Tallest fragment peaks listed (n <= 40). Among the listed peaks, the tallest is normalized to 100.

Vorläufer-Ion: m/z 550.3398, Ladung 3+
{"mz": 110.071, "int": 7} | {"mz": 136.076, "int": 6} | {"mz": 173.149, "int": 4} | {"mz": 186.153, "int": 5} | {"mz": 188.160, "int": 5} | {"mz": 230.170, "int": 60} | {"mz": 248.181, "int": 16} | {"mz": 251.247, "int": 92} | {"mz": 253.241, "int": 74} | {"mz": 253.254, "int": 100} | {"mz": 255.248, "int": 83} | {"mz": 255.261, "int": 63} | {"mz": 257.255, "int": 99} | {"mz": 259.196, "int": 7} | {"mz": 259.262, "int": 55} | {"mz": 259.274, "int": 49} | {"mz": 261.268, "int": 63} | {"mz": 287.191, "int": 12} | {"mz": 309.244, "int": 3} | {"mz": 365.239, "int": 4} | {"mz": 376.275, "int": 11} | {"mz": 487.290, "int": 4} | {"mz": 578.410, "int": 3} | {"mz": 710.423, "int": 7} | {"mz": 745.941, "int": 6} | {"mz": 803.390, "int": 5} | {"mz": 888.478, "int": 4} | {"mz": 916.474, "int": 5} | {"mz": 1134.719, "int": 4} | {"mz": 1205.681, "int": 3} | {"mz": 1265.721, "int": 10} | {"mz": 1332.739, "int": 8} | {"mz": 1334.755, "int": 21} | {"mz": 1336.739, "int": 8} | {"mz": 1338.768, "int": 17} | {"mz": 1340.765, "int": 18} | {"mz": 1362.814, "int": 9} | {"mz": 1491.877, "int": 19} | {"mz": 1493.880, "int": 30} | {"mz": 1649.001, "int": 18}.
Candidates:
  [TMT6plex]-GPMGSSGIK[TMT6plex]K[TMT6plex] (fairly confident)
Mods: a TMT 6/10/11-plex tag on the N-terminus, a TMT 6/10/11-plex tag on K9 and a TMT 6/10/11-plex tag on K10 | Theoretical neutral mass: 1647.9950 Da | Precursor mass error: +1.5 ppm | Cleavages seen: 5 of 9 | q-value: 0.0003 | Protein's organism: Mytilus galloprovincialis | Residues the ladder does not order: P2-M3, G4-G7
Ion assignments:
230.17: whole tag
259.20: a1
287.19: b1
376.28: y1
487.29: a3
803.39: b7
888.48: a8
916.47: b8
1134.72: y7
1362.81: y9
1649.00: precursor

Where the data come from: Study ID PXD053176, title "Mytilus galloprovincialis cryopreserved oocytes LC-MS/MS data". Organism: Mytilus galloprovincialis. Recorded for this sample: material: oocytes; multiplexed conditions: seawater control, DMSO 1.5 M, ethylene glycol 1.5 M, each cryoprotectant with flash freezing or monitored slow freezing; fraction: 8. enzyme=trypsin. Instrument = LTQ Orbitrap Elite.